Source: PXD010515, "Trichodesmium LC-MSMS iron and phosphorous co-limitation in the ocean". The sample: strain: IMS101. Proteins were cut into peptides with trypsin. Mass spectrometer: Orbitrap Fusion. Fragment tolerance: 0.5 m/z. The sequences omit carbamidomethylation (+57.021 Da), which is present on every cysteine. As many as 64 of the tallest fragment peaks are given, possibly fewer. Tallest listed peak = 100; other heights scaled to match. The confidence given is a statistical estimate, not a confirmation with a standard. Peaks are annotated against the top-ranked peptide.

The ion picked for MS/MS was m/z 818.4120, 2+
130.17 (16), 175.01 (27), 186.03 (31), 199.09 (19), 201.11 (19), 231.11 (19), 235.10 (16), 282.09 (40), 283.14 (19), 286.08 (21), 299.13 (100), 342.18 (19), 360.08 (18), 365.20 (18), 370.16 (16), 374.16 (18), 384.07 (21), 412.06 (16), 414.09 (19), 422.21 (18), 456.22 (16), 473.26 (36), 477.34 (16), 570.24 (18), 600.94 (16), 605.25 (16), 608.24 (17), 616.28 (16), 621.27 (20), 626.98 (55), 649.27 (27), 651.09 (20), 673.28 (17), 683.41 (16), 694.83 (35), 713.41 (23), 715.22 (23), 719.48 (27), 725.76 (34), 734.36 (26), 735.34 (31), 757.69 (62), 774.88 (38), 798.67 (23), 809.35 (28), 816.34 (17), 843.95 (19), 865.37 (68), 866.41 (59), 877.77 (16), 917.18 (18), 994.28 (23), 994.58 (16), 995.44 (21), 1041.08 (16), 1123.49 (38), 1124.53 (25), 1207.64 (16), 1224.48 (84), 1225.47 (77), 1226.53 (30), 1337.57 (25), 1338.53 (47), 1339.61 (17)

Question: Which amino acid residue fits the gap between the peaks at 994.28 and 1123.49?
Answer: They sit 129.21 apart, and that matches glutamate (E) (residue mass 129.04).

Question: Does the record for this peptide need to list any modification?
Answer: Negative.

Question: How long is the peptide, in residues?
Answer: Its length is 14 residues.

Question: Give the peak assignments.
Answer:
175.01: y1
186.03: b2
282.09: b3-NH3
286.08: y2-NH3
299.13: b3
374.16: y3
412.06: b4
456.22: y4-NH3
473.26: y4
725.76: y12++
734.36: y6
809.35: prec-H2O++
865.37: y7
994.28: y8
1123.49: y9
1124.53: y9 M+1
1224.48: y10
1225.47: y10 M+1
1337.57: y11

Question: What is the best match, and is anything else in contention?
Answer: QGIITEEMNFVAQR
Est. probability: 99%
Close rivals: none

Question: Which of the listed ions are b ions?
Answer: b2, b3 and b4.

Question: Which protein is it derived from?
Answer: Phosphomethylpyrimidine synthase (thiC, Q111Z9), residues 23 to 36.